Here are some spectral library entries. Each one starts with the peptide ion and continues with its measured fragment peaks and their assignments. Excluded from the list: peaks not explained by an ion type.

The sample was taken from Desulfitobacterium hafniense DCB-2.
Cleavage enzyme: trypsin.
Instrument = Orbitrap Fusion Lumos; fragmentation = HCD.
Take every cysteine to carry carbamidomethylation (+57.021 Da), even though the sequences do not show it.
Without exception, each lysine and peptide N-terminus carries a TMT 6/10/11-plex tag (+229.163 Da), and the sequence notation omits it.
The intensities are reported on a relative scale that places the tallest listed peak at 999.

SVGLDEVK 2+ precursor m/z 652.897
230.171 999 tag ion
245.078 37 internal-DE
286.141 42 internal-GLD
289.209 184 a1+
317.204 547 b1+
376.278 527 y1+
385.210 28 internal-VGLD
388.278 198 a2+
398.262 34 b2-H2O+
415.184 25 internal-GLDE
416.273 245 b2+
473.295 302 b3+
475.347 279 y2+
558.385 131 a4+
586.380 237 b4+
604.390 470 y3+
643.894 93 parent-H2O++
683.396 22 b5-H2O+
701.407 789 b5+
719.418 227 y4+
802.455 115 a6+
830.451 494 b6+
832.503 86 y5+
889.524 376 y6+
901.525 78 a7+
929.520 216 b7+
988.594 192 y7+
Reliability: confident, 99%

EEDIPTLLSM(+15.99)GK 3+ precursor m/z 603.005
171.114 55 internal-PT-CO
181.098 204 internal-PT-H2O
199.109 68 internal-PT
201.124 22 internal-LS
230.171 177 tag ion
235.076 38 internal-SM(+15.99)
258.672 85 y3-CH4SO++
282.158 18 y3-NH3++
290.671 26 y3++
294.183 46 internal-IPT-H2O
302.188 84 y4-CH4SO++
312.193 26 internal-IPT
331.220 25 a1+
334.188 32 y4++
359.215 65 b1+
376.278 136 y1+
433.300 634 y2+
460.263 22 a2+
488.258 91 b2+
516.337 247 y3-CH4SO+
580.336 106 y3+
585.275 22 b3-H2O+
649.358 17 y4-H2O+
667.368 263 y4+
688.375 79 a4+
698.359 21 b4-H2O+
716.370 999 b4+
716.453 191 y5-CH4SO+
780.453 59 y5+
813.423 69 b5+
829.539 32 y6-CH4SO+
886.476 58 a6+
896.460 438 b6-H2O+
914.471 382 b6+
930.587 22 y7-CH4SO+
999.560 53 a7+
1009.545 52 b7-H2O+
1027.555 118 b7+
1140.640 14 b8+
Reliability: confident, 99%

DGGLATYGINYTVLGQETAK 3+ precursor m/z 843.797
136.076 418 imm(Y)
230.171 380 tag ion
376.277 356 y1+
447.315 164 y2+
548.363 455 y3+
572.326 268 b4+
643.365 459 b5+
677.407 274 y4+
726.404 287 b6-H2O+
744.412 495 b6+
862.486 621 y6+
907.475 288 b7+
964.498 999 b8+
975.569 353 y7+
1077.583 373 b9+
1191.627 201 b10+
Reliability: confident, 99%

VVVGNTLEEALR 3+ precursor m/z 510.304
102.055 77 imm(E)
158.093 118 y1-NH3+
172.072 68 internal-GN
175.120 467 y1+
187.145 99 internal-TL-CO
201.088 48 internal-EA
215.140 103 internal-TL
230.171 335 tag ion
243.135 49 internal-LE
259.094 53 internal-EE
271.178 108 y2-NH3+
288.204 86 y2+
301.245 154 a1+
312.121 69 internal-EEA-H2O
329.240 375 b1+
330.131 78 internal-EEA
342.215 84 y3-NH3+
359.242 361 y3+
400.314 99 a2+
428.310 801 b2+
470.274 53 y4-H2O+
488.285 436 y4+
499.384 55 a3+
527.378 512 b3+
584.400 554 b4+
599.317 164 y5-H2O+
617.328 999 y5+
670.449 111 a5+
698.443 480 b5+
730.412 326 y6+
771.496 124 a6+
781.481 142 b6-H2O+
799.492 258 b6+
831.462 64 y7+
985.507 53 y9-NH3+
Reliability: confident, 99%

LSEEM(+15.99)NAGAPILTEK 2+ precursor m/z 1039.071
230.171 999 tag ion
315.261 101 a1+
343.256 147 b1+
376.278 480 y1+
425.279 58 internal-PILT
430.289 144 b2+
505.321 89 y2+
531.338 103 a3+
554.322 48 internal-PILTE
559.332 188 b3+
606.369 154 y3+
660.379 120 a4+
688.374 219 b4+
719.454 105 y4+
885.453 122 b6-CH4SO+
929.590 276 y6+
930.593 289 y6+ 13C
956.492 62 b7-CH4SO+
1013.515 122 b8-CH4SO+
1057.646 84 y8+
1058.649 86 y8+ 13C
1084.548 156 b9-CH4SO+
1085.554 181 b9-CH4SO+ 13C
Reliability: confident, 99%

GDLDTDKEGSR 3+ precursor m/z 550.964
112.088 63 imm(R-NH3)
158.093 175 y1-NH3+
175.120 419 y1+
230.171 611 tag ion
245.126 70 y2-NH3+
287.193 61 b1+
302.148 79 y3-NH3+
319.174 493 y3+
402.221 607 b2+
403.243 686 y5++
448.218 83 y4+
487.311 119 a3+
511.281 777 y7++
515.306 206 b3+
544.962 71 parent-H2O+++
602.339 180 b7++
625.337 257 y9++
625.838 341 y9++ 13C
630.334 999 b4+
666.861 196 b8++
667.362 275 b8++ 13C
695.372 83 b9++
703.387 63 a5+
731.380 66 b5+
846.409 552 b6+
Reliability: confident, 99%